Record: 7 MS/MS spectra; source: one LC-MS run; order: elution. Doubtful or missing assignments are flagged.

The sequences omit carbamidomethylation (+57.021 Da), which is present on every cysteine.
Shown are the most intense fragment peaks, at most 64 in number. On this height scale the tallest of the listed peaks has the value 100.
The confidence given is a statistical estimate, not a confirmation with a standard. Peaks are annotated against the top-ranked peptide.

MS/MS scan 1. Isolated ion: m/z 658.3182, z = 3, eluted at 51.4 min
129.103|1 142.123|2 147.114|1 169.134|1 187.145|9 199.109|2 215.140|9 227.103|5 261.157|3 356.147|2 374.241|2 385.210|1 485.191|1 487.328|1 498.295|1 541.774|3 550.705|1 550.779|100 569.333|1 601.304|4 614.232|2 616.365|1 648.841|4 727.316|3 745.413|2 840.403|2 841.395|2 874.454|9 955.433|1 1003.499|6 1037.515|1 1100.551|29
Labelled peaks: {"y7": 841.395, "y9": 1037.515}
Top hit: DHLYGVHNPVMTSPSRY
How sure: 60%
Could also be: something else, probability 40%
Apparently also in the isolation window: LTPEEEEILNK (2+), giving y1 147.114, b2 215.140, y2 261.157, y3 374.241, y5 616.365, y6 745.413, y7 874.454, y8 1003.499, y9 1100.551

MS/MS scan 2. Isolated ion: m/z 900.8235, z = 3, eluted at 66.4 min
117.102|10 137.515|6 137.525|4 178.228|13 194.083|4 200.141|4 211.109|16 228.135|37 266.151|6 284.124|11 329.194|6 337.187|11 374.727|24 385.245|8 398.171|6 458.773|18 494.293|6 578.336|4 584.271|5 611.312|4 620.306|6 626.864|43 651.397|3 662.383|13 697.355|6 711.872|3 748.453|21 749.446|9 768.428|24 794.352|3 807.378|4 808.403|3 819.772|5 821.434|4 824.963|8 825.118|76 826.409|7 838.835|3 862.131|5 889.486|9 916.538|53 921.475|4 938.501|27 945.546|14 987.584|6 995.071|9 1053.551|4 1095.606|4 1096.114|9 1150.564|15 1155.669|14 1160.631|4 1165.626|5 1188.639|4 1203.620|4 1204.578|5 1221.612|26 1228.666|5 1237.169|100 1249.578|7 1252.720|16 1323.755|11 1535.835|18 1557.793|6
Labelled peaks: {"y3": 329.194, "y6": 651.397, "y7": 748.453, "y7++": 374.727, "y9": 916.538, "y9++": 458.773, "y10": 987.584, "y10++": 494.293, "y12": 1155.669, "y12++": 578.336, "y13": 1252.720, "y13++": 626.864, "y14": 1323.755, "y14++": 662.383, "y16": 1535.835, "y16++": 768.428, "y17++": 824.963, "y19++": 945.546, "y20++": 995.071, "y22++": 1095.606, "y24++": 1188.639, "y25++": 1237.169, "y25+++": 825.118, "b2": 228.135, "b11": 1165.626, "y25-NH3++": 1228.666, "b2-NH3": 211.109, "a2": 200.141, "internal-APP": 266.151, "internal-PGE": 284.124, "internal-APPA": 337.187, "internal-PGEN": 398.171, "internal-PGENSV": 584.271, "y22++ iso1": 1096.114}
Top hit: VQPGENSVLQLPDAPPAAPAPPPKPGR
How sure: 99%
Could also be: none
Matched intensity: 73% | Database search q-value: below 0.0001

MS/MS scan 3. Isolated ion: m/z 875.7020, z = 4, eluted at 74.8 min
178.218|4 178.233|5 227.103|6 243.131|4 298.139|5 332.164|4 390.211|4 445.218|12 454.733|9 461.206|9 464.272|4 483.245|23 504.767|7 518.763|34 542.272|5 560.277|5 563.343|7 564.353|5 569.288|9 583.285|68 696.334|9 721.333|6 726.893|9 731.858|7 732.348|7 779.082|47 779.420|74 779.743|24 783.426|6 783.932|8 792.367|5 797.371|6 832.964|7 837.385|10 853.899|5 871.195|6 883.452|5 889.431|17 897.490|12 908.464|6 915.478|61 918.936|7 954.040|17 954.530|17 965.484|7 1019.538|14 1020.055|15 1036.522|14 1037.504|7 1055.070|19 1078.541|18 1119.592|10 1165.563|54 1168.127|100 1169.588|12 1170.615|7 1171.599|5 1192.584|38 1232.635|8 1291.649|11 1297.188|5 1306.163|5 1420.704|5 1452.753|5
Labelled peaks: {"y7": 721.333, "y8": 792.367, "y9": 889.431, "y9++": 445.218, "y12": 1170.615, "y15": 1452.753, "y15++": 726.893, "y16++": 783.426, "y17++": 832.964, "y18++": 897.490, "y19++": 954.040, "y20++": 1019.538, "y21++": 1055.070, "y22++": 1119.592, "y23++": 1168.127, "y23+++": 779.082, "y24++": 1232.635, "b4": 464.272, "b5": 563.343, "b7": 779.420, "b7++": 390.211, "b8": 908.464, "b8++": 454.733, "b9": 965.484, "b9++": 483.245, "b10": 1036.522, "b10++": 518.763, "b11": 1165.563, "b11++": 583.285, "b13++": 696.334, "b14++": 731.858, "b15++": 797.371, "b16++": 853.899, "b25++": 1306.163, "b25-H2O++": 1297.188, "prec-H2O++++": 871.195, "internal-EP": 227.103, "internal-AEP": 298.139, "y16++ iso1": 783.932}
Top hit: ARVHVSEEGAEPEAMLEVLGPKPALPAGTEDTAK
How sure: 99%
Could also be: none
Matched intensity: 69% | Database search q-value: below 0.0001

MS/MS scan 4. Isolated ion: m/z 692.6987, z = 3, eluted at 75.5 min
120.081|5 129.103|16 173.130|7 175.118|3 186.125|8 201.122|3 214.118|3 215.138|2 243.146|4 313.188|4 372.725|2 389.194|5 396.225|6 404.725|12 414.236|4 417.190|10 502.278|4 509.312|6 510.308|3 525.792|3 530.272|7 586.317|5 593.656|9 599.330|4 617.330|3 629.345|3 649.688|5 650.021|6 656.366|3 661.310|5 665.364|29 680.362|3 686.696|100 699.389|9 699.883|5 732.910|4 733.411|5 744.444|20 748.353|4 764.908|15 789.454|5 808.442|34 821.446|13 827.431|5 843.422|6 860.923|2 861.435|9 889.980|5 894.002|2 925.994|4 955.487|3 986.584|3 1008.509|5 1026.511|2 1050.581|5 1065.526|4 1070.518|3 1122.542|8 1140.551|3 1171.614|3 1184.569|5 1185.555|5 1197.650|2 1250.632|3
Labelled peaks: {"y1": 175.118, "y6": 808.442, "y6++": 404.725, "y9": 1050.581, "y9++": 525.792, "y10": 1197.650, "y10++": 599.330, "y12++": 699.389, "y13++": 764.908, "y14++": 821.446, "y15++": 889.980, "y15+++": 593.656, "y16+++": 617.330, "y17+++": 649.688, "b9": 1026.511, "b11": 1140.551, "y6-CH4SO": 744.444, "y6-CH4SO++": 372.725, "y9-CH4SO": 986.584, "y13-CH4SO++": 732.910, "y14-CH4SO++": 789.454, "b4-H2O": 417.190, "b5-H2O": 530.272, "b6-H2O": 661.310, "b7-H2O": 748.353, "b8-H2O": 861.435, "b9-H2O": 1008.509, "b10-H2O": 1065.526, "b11-H2O": 1122.542, "b12-H2O": 1250.632, "prec-H2O+++": 686.696, "internal-SL-CO": 173.130, "internal-GK": 186.125, "internal-SL": 201.122, "internal-GGK": 243.146, "immonium F": 120.081, "y17+++ iso1": 650.021, "y13-CH4SO++ iso1": 733.411}
Top hit: EPAHLMSLFGGKPM(+15.99)IIYR
How sure: 99%
Could also be: none
Matched intensity: 72% | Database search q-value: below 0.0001

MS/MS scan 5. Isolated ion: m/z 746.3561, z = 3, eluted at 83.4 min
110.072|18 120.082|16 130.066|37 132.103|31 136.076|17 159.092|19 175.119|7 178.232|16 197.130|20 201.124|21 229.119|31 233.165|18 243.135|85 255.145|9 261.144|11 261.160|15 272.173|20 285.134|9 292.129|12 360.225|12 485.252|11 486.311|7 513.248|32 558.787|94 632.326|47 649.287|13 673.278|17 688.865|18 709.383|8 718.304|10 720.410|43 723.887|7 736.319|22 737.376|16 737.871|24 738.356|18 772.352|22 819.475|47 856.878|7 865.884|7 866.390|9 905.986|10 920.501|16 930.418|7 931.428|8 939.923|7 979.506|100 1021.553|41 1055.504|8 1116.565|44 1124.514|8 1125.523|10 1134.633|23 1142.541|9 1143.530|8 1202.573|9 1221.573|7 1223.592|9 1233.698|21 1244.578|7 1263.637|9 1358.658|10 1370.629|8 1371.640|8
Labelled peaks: {"y1": 132.103, "y2": 261.144, "b2": 229.119, "b5": 649.287, "b6": 736.319, "b8": 930.418, "b11": 1244.578, "y2-H2O": 243.135, "b6-H2O": 718.304, "a2": 201.124, "immonium Y": 136.076, "immonium W": 159.092, "b8 iso1": 931.428}
Top hit: LDYQESPPGKEISCWSVEL
How sure: 90%
Could also be: none
Matched intensity: 22% | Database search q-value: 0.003
Apparently also in the isolation window: DLFHCVSFTLPR (2+), giving y1 175.119, y2 272.173, b4 513.248, b5 673.278, y6 720.410, b6 772.352, y7 819.475, y8 979.506, y9 1116.565, y10 1263.637

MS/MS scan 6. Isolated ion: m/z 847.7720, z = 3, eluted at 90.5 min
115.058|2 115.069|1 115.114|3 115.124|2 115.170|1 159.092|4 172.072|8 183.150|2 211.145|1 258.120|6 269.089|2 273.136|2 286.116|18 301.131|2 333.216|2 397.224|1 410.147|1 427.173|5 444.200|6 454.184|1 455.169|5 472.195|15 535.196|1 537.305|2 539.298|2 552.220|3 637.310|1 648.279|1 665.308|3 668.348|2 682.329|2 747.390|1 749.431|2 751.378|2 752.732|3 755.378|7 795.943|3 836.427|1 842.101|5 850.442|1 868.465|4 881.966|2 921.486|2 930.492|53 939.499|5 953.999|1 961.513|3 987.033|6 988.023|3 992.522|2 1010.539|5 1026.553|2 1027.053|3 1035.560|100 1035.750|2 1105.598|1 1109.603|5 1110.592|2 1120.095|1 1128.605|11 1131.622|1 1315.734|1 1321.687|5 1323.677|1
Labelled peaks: {"y3": 333.216, "y5": 537.305, "y6": 668.348, "y7": 755.378, "y8": 868.465, "y9": 939.499, "y10": 1010.539, "y11": 1109.603, "y13": 1321.687, "y15++": 795.943, "y17++": 881.966, "y18++": 930.492, "y19++": 987.033, "y20++": 1035.560, "y21++": 1128.605, "y21+++": 752.732, "b2": 172.072, "b3": 286.116, "b4": 472.195, "b6": 682.329, "y9-H2O": 921.486, "y10-H2O": 992.522, "y20-H2O++": 1026.553, "y20-NH3++": 1027.053, "y21-NH3++": 1120.095, "b3-NH3": 269.089, "b4-H2O": 454.184, "b4-NH3": 455.169, "b5-NH3": 552.220, "b6-NH3": 665.308, "a3": 258.120, "a4": 444.200, "prec-NH3+++": 842.101, "internal-PI-CO": 183.150, "internal-PI": 211.145, "internal-NW-CO": 273.136, "internal-NW": 301.131, "internal-WPI": 397.224, "internal-PGDRI": 539.298, "immonium W": 159.092}
Top hit: NGNWPIPGDRIPDVAALSMGFSVK
How sure: 99%
Could also be: none
Matched intensity: 88% | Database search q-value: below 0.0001

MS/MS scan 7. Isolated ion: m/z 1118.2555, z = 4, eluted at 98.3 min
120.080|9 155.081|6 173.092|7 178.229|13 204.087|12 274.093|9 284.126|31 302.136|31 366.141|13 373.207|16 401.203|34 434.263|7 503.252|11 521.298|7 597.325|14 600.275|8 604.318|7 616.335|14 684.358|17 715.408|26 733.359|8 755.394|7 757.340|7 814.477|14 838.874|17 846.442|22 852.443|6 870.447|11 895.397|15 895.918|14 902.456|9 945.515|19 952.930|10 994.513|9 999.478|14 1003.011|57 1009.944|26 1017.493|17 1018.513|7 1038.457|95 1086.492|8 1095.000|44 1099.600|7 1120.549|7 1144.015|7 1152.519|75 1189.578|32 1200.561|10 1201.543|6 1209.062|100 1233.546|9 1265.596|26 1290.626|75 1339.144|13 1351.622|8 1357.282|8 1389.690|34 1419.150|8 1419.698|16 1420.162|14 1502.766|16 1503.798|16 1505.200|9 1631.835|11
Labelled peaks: {"y10++": 600.275, "y12++": 757.340, "y13++": 838.874, "y14++": 895.397, "y15++": 952.930, "y16++": 1009.944, "y17++": 1038.457, "y18++": 1095.000, "y19++": 1152.519, "y20++": 1209.062, "y21++": 1265.596, "y22++": 1339.144, "y23++": 1419.150, "y34+++": 1357.282, "b2": 173.092, "b3": 302.136, "b4": 401.203, "b6": 597.325, "b7": 684.358, "b8": 870.447, "b9": 999.478, "b10": 1086.492, "y19-NH3++": 1144.015, "y20-NH3++": 1200.561, "b2-H2O": 155.081, "b3-H2O": 284.126, "a4": 373.207, "immonium F": 120.080}
Top hit: ATEVPVSWESFNNGDCFILDLGNDIYQWCGSSSNRFER
How sure: 99%
Could also be: none
Matched intensity: 54% | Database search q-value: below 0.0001
Apparently also in the isolation window: VMPLYELVTATDFAYSSTVK (2+), giving y4 434.263, y5 521.298, b5 604.318, b6 733.359, y7 755.394, b7 846.442, b8 945.515, y9 1017.493, y11 1189.578, y12 1290.626, y13 1389.690, y15 1631.835

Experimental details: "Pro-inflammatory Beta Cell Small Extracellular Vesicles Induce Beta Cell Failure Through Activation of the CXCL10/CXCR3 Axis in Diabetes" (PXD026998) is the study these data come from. The origin of the sample is Mus musculus. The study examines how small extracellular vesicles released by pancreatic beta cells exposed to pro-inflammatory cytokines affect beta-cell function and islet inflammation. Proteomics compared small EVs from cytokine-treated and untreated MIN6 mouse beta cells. Conditions of this sample: strain: MIN6; material: small extracellular vesicles from beta cells. The proteins underwent trypsin digestion. Run on Orbitrap Fusion Lumos, fragmented with HCD.